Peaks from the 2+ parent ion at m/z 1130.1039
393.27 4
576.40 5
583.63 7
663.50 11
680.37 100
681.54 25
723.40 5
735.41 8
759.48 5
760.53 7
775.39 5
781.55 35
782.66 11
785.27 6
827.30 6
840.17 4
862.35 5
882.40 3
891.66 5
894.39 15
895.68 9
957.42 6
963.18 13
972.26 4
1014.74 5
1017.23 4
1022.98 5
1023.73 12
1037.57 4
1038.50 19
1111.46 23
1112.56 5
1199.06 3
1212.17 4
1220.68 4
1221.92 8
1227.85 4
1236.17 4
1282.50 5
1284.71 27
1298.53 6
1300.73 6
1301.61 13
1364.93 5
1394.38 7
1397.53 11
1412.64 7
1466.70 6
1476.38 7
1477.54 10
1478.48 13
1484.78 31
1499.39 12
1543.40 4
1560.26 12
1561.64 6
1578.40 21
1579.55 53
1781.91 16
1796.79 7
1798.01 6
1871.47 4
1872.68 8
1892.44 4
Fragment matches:
680.37	y6
781.55	y7 +T
894.39	y8 +I
1023.73	y9 +E
1284.71	y12 +GGF
1397.53	y13 +L
1484.78	y14 +S
775.39	b7
862.35	b8 +S
1478.48	b14
1579.55	b15 +T
1872.68	b18 +PPV
663.50	y6-NH3
1466.70	y14-H2O
957.42	b9-H2O
1561.64	b15-H2O
681.54	y6 M+1
782.66	y7 M+1
Call: M(+15.99)SVQP(+15.99)TVSLGGFEITPPVVLR (weak)
Measured neutral mass: 2258.193 Da

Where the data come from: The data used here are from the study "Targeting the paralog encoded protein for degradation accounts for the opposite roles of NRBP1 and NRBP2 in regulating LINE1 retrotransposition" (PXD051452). Derived from Homo sapiens. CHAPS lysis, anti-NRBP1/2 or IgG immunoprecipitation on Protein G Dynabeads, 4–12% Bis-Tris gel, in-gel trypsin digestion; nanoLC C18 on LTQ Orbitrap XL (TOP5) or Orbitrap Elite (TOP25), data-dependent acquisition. Experimental condition: strain: MCF-7; material: cells; extract: immunoprecipitate, in-gel trypsin digest. The protease here was trypsin. Fragment tolerance: 0.5 m/z.